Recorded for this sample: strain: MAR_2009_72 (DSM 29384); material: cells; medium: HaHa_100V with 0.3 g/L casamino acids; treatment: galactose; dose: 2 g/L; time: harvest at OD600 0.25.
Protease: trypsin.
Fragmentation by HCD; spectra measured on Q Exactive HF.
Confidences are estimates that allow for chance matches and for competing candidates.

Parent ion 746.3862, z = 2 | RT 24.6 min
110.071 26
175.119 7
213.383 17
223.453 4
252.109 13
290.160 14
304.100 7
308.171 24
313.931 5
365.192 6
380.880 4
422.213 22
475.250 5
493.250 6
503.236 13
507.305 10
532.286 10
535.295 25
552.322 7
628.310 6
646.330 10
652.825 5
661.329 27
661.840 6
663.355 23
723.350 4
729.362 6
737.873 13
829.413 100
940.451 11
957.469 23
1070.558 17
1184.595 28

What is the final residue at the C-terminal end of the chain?
R = arginine.

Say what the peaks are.
| m/z | ion |
|---|---|
| 175.119 | y1 +R |
| 532.286 | y5 |
| 661.329 | y6 +E |
| 829.413 | y8 +PA |
| 957.469 | y9 +Q |
| 1070.558 | y10 +L |
| 1184.595 | y11 +N |
| 308.171 | b3 +GLH |
| 422.213 | b4 +N |
| 535.295 | b5 +L |
| 663.355 | b6 +Q |
| 940.451 | y9-NH3 |
| 652.825 | y12-NH3(2+) |
| 290.160 | b3-H2O |
| 646.330 | b6-NH3 |
| 507.305 | a5 |
| 737.873 | precursor-NH3(2+) |
| 252.109 | int HN |
| 365.192 | int LHN |
| 493.250 | int HNLQ |
| 110.071 | immonium H |

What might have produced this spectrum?
GLHNLQPAEGSVNR
Match confidence: firm, 99%
Lower-ranked matches: -

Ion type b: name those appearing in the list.
b3, b4, b5 and b6.

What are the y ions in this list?
y1, y5, y6, y8, y9, y10 and y11.